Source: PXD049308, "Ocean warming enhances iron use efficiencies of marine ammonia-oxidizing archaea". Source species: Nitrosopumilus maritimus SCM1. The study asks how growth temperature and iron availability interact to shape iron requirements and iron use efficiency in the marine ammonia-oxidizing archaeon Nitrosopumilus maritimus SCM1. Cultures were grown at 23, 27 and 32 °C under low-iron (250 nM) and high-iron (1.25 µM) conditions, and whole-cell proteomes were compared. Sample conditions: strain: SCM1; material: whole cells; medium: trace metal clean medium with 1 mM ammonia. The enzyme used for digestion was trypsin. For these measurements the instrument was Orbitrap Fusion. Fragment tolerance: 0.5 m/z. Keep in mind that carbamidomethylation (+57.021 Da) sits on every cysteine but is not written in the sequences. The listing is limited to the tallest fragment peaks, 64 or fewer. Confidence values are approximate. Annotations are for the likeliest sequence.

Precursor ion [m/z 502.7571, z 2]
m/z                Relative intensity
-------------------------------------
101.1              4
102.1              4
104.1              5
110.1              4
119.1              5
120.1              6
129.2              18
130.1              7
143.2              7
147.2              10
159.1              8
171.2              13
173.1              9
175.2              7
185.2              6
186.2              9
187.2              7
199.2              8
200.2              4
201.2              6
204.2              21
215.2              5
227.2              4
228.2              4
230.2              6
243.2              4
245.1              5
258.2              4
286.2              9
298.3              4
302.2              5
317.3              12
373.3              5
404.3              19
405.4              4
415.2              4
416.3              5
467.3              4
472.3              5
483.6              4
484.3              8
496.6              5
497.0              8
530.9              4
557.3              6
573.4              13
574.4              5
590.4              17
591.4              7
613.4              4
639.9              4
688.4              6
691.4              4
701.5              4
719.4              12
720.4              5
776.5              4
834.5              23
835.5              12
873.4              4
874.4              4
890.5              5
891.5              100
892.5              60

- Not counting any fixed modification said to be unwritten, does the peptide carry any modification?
  No, none to report.

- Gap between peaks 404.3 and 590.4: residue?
  The step is 186.1; tryptophan (W) has residue mass 186.1 and matches it.

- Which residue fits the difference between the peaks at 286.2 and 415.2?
  That is a gap of 129.0, so it matches glutamate (E) (residue mass 129.0).

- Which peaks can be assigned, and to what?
  891.5: y8
892.5: y8 iso1
834.5: y7
204.2: y2
404.3: y4
129.2: y1-18
590.4: y5
573.4: y5-17
171.2: b2
719.4: y6
317.3: y3
835.5: y7 iso1
147.2: y1
286.2: b3
186.2: y2-18
159.1: imm W
143.2: a2
591.4: y5 iso1
688.4: b6
720.4: y6 iso1
574.4: y5-17 iso1
415.2: b4
701.5: y6-18
873.4: y8-18
405.4: y4 iso1
258.2: a3

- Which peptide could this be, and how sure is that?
  IGDEWSIGK (confidence 99%)

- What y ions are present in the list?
  y1, y2, y3, y4, y5, y6, y7 and y8.

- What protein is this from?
  Response regulator receiver protein (Nmar_0978, A9A3E2), residues 124 to 132.

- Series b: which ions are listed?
  b2, b3, b4 and b6.

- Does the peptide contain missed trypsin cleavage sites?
  Zero missed sites.